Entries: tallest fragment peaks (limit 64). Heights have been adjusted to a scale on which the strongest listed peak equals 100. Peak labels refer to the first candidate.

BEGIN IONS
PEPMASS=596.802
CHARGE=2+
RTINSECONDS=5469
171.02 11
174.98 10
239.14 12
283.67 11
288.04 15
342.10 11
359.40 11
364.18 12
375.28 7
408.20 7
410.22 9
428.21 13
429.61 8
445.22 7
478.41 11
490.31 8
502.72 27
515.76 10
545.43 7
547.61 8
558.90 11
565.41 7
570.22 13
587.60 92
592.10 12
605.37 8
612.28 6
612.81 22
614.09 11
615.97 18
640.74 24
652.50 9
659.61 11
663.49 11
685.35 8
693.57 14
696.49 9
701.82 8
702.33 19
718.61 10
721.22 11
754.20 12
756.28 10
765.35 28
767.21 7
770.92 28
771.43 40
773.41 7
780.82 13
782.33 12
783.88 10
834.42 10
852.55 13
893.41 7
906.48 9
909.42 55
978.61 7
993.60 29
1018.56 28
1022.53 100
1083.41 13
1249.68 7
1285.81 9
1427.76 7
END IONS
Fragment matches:
174.98 → y1 +R
288.04 → y2 +L
359.40 → y3 +A
490.31 → y4 +M
605.37 → y5 +D
765.35 → y6 +C(cam)
852.55 → y7 +S
909.42 → y8 +G
1022.53 → y9 +L
171.02 → b2 +GI
428.21 → b5 +LGS
834.42 → b8 +C(cam)DM
1018.56 → b10 +AL
410.22 → b5-H2O
570.22 → b6-H2O
685.35 → b7-H2O
587.60 → p-H2O^2+
Proposed sequence: GILGSC(cam)DMALR (99%)
Molecular formula: C48H85N15O16S2 | Calculated monoisotopic mass: 1191.5740 Da | Matched intensity: 43% | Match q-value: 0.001 | Precursor neutral mass: 1191.589 Da

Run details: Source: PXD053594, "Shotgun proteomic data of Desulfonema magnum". The sample was prepared from Desulfonema magnum str. Montpellier. Conditions of this sample: material: cells; medium: propionate; extract: whole-cell lysate, in-solution tryptic digest (shotgun). The sample was digested using trypsin. The instrument was Bruker Daltonics amaZon series. Fragment masses are of low resolution, good to about 0.5 m/z.